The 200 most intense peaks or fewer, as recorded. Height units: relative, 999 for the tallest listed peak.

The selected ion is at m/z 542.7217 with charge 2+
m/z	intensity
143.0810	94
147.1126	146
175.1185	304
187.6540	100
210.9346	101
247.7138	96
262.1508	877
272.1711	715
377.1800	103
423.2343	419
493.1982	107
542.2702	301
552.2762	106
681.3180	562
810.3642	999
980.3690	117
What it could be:
- NC(+57.02)EEEFTR - near certain
Monoisotopic mass: 1083.4291 Da | Mass error: -0.3 ppm | Intensity explained: 46% | Bond coverage: 5 of 7 | Protein match: Cathepsin F (tag-196, O16454) | Organism: Caenorhabditis elegans
Fragment assignments: 175.1185 -> y1; 423.2343 -> y3; 552.2762 -> y4; 681.3180 -> y5; 810.3642 -> y6

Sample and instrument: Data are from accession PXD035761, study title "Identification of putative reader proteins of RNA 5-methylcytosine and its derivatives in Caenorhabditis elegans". Derived from Caenorhabditis elegans. Sample details: material: whole worm lysate, RNA bait pulldown; time: gravid adult; medium: NGM plates with E. coli HB101. Proteolysis was carried out with trypsin. The mass spectrometer used for acquisition was Q Exactive. Where isotope peaks gave a fragment's charge, it was converted to its singly charged m/z.